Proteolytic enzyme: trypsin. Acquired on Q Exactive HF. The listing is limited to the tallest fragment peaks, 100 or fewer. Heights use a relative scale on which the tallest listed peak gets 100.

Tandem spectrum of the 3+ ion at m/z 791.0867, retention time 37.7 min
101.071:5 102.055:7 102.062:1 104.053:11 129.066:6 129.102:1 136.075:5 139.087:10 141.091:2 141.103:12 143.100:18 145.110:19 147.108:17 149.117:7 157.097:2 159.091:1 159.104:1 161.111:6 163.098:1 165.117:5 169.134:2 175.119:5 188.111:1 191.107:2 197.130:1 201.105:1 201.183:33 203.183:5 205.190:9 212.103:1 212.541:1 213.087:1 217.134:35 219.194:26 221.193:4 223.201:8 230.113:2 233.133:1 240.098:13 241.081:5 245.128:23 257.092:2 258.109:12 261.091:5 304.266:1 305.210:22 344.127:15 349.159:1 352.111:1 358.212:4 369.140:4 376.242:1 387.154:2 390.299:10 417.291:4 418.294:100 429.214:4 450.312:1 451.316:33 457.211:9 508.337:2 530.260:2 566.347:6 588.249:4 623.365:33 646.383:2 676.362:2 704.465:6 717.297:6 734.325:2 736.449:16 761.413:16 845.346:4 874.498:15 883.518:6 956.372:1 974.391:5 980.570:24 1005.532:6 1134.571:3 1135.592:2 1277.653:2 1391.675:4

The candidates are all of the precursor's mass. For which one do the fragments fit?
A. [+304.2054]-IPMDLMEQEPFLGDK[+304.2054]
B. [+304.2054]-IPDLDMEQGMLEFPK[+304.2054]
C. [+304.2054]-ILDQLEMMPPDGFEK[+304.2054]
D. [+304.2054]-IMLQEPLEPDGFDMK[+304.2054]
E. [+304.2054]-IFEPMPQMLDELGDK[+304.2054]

Answer: A ([+304.2054]-IPMDLMEQEPFLGDK[+304.2054]).

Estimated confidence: 0.99
Peak annotations:
y1: 451.316
y2: 566.347
y3: 623.365
y4: 736.449
y5: 883.518
y6: 980.570
b1: 418.294
b3: 646.383
b4: 761.413
b5: 874.498
b6: 1005.532
b7: 1134.571
b9: 1391.675
a1: 390.299
internal PMD: 344.127
internal PFL: 358.212
internal PMDL: 457.211
internal PFLGD: 530.260
internal PMDLM: 588.249
internal PMDLME: 717.297
immonium Q: 101.071
immonium E: 102.055
immonium M: 104.053
tag ion: 305.210